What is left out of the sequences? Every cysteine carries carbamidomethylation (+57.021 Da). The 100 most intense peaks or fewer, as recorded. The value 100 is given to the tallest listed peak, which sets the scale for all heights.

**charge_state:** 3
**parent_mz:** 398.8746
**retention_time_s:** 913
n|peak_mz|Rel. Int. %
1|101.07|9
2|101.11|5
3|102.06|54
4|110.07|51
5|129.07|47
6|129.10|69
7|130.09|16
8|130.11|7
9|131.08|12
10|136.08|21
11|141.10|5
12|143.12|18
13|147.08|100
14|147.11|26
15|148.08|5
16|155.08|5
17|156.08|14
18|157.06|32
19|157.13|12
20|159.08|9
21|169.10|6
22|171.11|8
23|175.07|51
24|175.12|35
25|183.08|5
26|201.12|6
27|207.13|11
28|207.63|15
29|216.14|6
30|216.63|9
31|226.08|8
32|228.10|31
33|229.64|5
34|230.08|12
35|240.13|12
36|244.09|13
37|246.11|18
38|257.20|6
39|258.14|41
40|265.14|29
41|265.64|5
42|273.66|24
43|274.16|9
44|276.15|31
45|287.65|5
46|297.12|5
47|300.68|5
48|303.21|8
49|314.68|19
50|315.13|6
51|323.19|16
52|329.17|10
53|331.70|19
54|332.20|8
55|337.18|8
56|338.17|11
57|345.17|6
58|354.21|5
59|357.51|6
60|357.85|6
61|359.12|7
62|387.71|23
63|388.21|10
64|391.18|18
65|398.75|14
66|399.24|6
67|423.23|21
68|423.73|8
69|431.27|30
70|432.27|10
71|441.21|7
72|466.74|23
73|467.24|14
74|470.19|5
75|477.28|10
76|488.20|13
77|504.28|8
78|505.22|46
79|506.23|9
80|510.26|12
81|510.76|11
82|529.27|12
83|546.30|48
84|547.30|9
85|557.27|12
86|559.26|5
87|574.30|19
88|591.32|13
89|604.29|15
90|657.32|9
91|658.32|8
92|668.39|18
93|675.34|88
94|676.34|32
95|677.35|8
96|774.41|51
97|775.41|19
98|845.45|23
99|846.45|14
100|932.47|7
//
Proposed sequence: KKGYNVNDEK (confident, 99%)
Modifications: none
Precursor mass error: -1.7 ppm
Cleavages seen: 7 of 9
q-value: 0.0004
Protein match: Brain acid soluble protein 1 (Basp1, Q91XV3)
Taxon: Mus musculus
Observed mass: 1193.602 Da
Ion assignments: 147.11 [y1], 276.15 [y2], 391.18 [y3], 505.22 [y4], 604.29 [y5], 257.20 [b2], 129.10 [b2^2], 477.28 [b4], 591.32 [b5], 130.09 [y1-NH3], 258.14 [y2-H2O], 488.20 [y4-NH3], 574.30 [b5-NH3], 287.65 [b5-NH3^2], 337.18 [b6-NH3^2], 101.11 [a1], 359.12 [NDE internal], 102.06 [imm. E], 136.08 [imm. Y], 506.23 [y4 isotope]

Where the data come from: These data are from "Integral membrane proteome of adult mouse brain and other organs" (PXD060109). The material is from Mus musculus. Sample details: genotype: wild type; material: forebrain; extract: integral membrane fraction (carbonate-extracted); time: adult. Proteins were subjected to digestion with trypsin.